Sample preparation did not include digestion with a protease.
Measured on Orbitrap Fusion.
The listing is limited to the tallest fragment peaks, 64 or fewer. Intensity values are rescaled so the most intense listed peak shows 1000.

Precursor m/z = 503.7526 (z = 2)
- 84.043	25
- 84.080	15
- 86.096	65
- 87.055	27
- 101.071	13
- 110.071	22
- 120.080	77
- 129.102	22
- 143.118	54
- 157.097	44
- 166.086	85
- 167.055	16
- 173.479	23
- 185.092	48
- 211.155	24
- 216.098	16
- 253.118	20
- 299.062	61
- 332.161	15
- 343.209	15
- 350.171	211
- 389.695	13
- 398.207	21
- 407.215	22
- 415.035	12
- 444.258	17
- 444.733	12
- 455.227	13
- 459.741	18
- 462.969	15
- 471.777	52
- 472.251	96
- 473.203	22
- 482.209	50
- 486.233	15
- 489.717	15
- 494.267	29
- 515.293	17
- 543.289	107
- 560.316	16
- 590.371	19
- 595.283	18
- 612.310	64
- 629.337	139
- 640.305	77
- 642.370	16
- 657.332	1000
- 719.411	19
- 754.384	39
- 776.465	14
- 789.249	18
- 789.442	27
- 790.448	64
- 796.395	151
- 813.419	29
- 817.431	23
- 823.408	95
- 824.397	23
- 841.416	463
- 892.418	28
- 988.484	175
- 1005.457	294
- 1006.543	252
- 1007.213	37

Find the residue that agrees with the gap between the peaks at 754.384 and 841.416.
Difference 87.032, in line with serine (S) (residue mass 87.032).

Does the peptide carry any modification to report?
No, there is none to report.

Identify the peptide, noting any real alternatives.
RVSEANPSF, probability 0.99

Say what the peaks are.
imm E-H2O (84.043), imm N (87.055), imm F (120.080), PS-CO internal (157.097), y1 (166.086), PS internal (185.092), y2 (253.118), y3-H2O (332.161), b3 (343.209), y3 (350.171), a4 (444.258), b4-NH3 (455.227), b4 (472.251), a5 (515.293), b5 (543.289), a6 (629.337), b6-NH3 (640.305), b6 (657.332), b7 (754.384), a8 (813.419), b8-H2O (823.408), b8-NH3 (824.397), b8 (841.416)